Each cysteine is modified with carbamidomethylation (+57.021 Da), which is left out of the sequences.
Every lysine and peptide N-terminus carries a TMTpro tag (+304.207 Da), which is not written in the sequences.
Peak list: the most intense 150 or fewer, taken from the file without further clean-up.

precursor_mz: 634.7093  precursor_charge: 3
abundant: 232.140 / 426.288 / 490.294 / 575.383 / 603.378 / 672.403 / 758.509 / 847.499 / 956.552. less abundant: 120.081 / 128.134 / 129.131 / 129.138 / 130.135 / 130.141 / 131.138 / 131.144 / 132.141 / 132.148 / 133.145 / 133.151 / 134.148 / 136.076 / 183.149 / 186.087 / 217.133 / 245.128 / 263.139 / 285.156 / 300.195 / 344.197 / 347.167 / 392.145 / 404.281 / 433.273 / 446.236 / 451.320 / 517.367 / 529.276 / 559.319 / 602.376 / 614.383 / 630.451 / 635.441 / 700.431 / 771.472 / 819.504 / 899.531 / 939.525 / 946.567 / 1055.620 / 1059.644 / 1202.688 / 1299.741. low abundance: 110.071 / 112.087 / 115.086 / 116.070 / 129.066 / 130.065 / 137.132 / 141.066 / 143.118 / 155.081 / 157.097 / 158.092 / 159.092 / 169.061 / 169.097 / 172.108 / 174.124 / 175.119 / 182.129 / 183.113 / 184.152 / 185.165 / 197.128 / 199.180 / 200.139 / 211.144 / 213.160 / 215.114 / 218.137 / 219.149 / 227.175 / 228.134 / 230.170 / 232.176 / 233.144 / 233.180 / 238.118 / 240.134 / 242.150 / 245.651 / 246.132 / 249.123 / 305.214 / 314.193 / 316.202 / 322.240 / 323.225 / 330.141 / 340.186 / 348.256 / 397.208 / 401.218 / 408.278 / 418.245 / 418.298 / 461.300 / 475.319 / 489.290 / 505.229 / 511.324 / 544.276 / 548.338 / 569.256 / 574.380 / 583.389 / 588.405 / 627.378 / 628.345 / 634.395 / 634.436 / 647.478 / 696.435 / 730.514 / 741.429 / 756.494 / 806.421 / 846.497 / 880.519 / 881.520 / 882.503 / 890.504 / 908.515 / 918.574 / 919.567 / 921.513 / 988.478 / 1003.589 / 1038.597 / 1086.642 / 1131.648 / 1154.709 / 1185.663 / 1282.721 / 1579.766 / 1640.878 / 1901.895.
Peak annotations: [(112.087, "R-17 immonium"), (120.081, "F immonium"), (128.134, "reporter ion"), (129.131, "reporter ion"), (129.138, "reporter ion"), (130.135, "reporter ion"), (130.141, "reporter ion"), (131.138, "reporter ion"), (131.144, "reporter ion"), (132.141, "reporter ion"), (132.148, "reporter ion"), (133.145, "reporter ion"), (133.151, "reporter ion"), (134.148, "reporter ion"), (157.097, "internal-VG"), (158.092, "y1-17"), (175.119, "y1"), (183.149, "internal-IP-28"), (184.152, "internal-IP-28 iso1"), (185.165, "internal-VL-28"), (186.087, "internal-GQ"), (199.180, "internal-LL-28"), (200.139, "internal-QV-28"), (211.144, "internal-IP"), (213.160, "internal-VL"), (215.114, "y2-17"), (217.133, "internal-PF-28"), (218.137, "internal-PF-28 iso1"), (227.175, "internal-LL"), (228.134, "internal-QV"), (232.140, "y2"), (233.144, "y2 iso1"), (245.128, "internal-PF"), (246.132, "internal-PF iso1"), (285.156, "internal-VGQ"), (305.214, "intact tag"), (330.141, "y3-17"), (344.197, "internal-PFV"), (347.167, "y3"), (401.218, "internal-PFVG"), (433.273, "b1"), (446.236, "y4"), (490.294, "b2"), (529.276, "internal-PFVGQ"), (559.319, "y5"), (575.383, "a3"), (603.378, "b3"), (628.345, "internal-PFVGQV"), (672.403, "y6"), (700.431, "b4"), (771.472, "y7"), (819.504, "a5"), (847.499, "b5"), (882.503, "y8-17"), (899.531, "y8"), (918.574, "a6"), (939.525, "y9-17"), (946.567, "b6"), (956.552, "y9"), (1003.589, "b7"), (1038.597, "y10-17"), (1055.620, "y10"), (1131.648, "b8"), (1185.663, "y11-17"), (1202.688, "y11"), (1282.721, "y12-17"), (1299.741, "y12")]
Sequences that fit:
1. QGIPFVGQVLLVDGR (0.99)
Modified residues: only the fixed ones | Elemental formula: C81[13C]7H145N21[15N]2O23 | Calculated mass: 1901.1059 Da | Error: +0.1 ppm | Intensity explained: 72% | Cleavages seen: 14 of 14 | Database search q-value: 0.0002

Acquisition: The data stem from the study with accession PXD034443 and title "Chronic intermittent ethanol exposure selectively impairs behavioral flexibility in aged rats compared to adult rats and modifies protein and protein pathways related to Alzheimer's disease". The origin of the sample is Rattus norvegicus. Conditions of this sample: material: hippocampus; time: aged (70 weeks old at start); tmt mix: ethanol gavage and water gavage rats; fraction: 16. Digestion: trypsin. What were the spectra measured on? Q Exactive HF.